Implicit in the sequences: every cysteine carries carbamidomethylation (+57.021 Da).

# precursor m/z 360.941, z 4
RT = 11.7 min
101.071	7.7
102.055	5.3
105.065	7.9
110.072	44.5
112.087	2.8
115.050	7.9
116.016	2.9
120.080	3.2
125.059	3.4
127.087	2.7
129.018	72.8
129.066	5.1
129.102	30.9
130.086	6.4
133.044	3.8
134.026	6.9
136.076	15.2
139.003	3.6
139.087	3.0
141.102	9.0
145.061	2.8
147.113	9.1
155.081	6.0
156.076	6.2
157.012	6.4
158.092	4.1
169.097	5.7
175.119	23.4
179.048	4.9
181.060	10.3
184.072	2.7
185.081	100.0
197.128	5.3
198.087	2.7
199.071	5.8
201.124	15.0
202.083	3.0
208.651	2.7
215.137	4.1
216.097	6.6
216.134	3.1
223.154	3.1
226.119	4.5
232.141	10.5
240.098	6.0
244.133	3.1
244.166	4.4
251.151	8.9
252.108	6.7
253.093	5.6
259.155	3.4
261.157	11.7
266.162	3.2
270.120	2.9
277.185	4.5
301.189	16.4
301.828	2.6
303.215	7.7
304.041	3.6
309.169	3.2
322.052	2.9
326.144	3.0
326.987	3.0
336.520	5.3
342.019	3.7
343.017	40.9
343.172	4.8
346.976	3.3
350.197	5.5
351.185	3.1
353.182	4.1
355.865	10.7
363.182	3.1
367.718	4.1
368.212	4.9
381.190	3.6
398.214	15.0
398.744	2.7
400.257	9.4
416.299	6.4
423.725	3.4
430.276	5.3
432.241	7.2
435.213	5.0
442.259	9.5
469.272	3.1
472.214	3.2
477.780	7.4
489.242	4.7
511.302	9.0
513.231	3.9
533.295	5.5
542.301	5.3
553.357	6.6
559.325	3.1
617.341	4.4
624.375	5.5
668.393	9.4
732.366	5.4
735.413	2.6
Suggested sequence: EDIEASKDHLKR (0.99)
Modifications: none
Intensity explained: 19%
Cleavages seen: 9 of 11
Protein match: Sperm equatorial segment protein 1 (SPESP1, Q6UW49)
Location: 252-263
Protein's organism: Homo sapiens
Order not shown by the fragments: E1-I3
Fragment assignments: 102.055 -> a1; 110.072 -> imm H; 112.087 -> imm R-NH3; 158.092 -> y1-NH3; 175.119 -> y1; 208.651 -> y3(2+); 266.162 -> y6(3+); 277.185 -> y4(2+); 303.215 -> y2; 398.744 -> y6(2+); 416.299 -> y3; 442.259 -> y7(2+); 469.272 -> y8-NH3(2+); 477.780 -> y8(2+); 513.231 -> b9(2+); 533.295 -> y9-H2O(2+); 542.301 -> y9(2+); 553.357 -> y4; 668.393 -> y5

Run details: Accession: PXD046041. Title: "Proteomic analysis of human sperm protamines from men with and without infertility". The sample was taken from Homo sapiens. The study assesses protamine isoforms and post-translational modifications in human sperm to find how they differ in infertile men with reduced sperm motility or low sperm count. Sperm from fertile normozoospermic men, infertile asthenozoospermic men and infertile oligoasthenoteratozoospermic men were analysed by top-down and bottom-up LC-MS. These bottom-up runs digest gel-isolated protamine bands with trypsin, chymotrypsin or elastase. Sample details: material: sperm; extract: acid-extracted protamines, gel bands of protamine 1 and 2. The protein sample was treated with trypsin for digestion. MS instrument: Orbitrap Fusion Lumos.